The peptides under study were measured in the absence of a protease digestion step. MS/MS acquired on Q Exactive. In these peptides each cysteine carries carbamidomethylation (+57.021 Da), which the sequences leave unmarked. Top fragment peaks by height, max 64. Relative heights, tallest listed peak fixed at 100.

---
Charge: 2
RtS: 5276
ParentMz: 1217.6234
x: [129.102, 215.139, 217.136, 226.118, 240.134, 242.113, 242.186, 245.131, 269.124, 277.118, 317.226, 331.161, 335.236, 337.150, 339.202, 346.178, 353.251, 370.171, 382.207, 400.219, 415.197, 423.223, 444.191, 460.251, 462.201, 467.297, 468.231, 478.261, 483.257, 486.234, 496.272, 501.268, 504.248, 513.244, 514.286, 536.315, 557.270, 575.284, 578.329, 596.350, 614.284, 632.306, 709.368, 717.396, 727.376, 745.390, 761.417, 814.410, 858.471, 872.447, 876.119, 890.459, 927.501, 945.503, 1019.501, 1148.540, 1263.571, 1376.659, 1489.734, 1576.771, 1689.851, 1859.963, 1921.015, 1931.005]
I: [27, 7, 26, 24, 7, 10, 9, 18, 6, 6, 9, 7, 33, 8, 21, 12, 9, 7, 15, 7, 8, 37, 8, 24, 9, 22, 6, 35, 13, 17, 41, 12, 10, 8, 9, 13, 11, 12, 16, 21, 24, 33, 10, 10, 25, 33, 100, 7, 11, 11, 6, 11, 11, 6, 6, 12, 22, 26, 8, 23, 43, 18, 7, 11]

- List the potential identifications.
  MITSAAGIISLLDEEEPQLKEF
ID confidence: confident

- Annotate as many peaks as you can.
  215.139 = internal IT | 217.136 = a2 | 226.118 = internal PQ | 242.186 = internal LK | 245.131 = b2 | 277.118 = y2-H2O | 331.161 = internal TSAA | 339.202 = internal PQL | 346.178 = b3 | 415.197 = b4-H2O | 423.223 = y3 | 467.297 = internal PQLK | 486.234 = b5-H2O | 504.248 = b5 | 557.270 = b6-H2O | 575.284 = b6 | 632.306 = b7 | 717.396 = a8 | 727.376 = b8-H2O | 745.390 = b8 | 761.417 = y6 | 858.471 = b9 | 872.447 = y7-H2O | 890.459 = y7 | 927.501 = b10-H2O | 945.503 = b10 | 1019.501 = y8 | 1148.540 = y9 | 1263.571 = y10 | 1376.659 = y11 | 1489.734 = y12 | 1576.771 = y13 | 1689.851 = y14 | 1859.963 = y16 | 1931.005 = y17

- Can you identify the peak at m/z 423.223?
  You are looking at y3 at m/z 423.223, which corresponds to the last 3 residues (KEF), charge 1+.

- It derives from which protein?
  26S proteasome non-ATPase regulatory subunit 1 (Psmd1, Q3TXS7), residues 1 to 22.

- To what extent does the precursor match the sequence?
  The m/z should be 1217.6247 in theory, so the error is -1.1 ppm.